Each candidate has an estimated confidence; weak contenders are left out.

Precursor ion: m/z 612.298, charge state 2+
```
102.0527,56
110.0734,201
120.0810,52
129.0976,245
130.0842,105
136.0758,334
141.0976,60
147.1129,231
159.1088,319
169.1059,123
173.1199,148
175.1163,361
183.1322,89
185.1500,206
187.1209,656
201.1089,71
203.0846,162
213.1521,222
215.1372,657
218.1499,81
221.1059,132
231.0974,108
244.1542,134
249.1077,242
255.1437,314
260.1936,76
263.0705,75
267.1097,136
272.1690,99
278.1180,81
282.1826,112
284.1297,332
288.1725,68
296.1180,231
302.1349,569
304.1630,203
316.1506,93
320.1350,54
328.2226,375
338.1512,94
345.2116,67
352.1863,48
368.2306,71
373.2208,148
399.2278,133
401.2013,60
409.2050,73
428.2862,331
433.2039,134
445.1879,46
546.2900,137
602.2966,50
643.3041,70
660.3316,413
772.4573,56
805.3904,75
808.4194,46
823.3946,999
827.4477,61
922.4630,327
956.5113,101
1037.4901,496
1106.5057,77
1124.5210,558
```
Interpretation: VSDVYNIEER [near certain, 99%]
Formula: C52H82N14O20; Theoretical neutral mass: 1222.5830 Da; Explained intensity: 39%; Residues the ladder does not order: none
Peak annotations: {"175.1163": "y1", "304.1630": "y2", "433.2039": "y3", "546.2900": "y4", "660.3316": "y5", "823.3946": "y6", "922.4630": "y7", "1037.4901": "y8", "1124.5210": "y9", "302.1349": "b3", "401.2013": "b4", "643.3041": "y5-NH3", "805.3904": "y6-H2O", "1106.5057": "y9-H2O", "136.0758": "Y immonium"}

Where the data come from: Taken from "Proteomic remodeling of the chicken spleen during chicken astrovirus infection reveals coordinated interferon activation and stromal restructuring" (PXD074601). The material is from Gallus gallus. The sample: strain: specific-pathogen-free White Leghorn; material: spleen; time: 4 days post-infection. The digestion used trypsin. Measured on Q Exactive.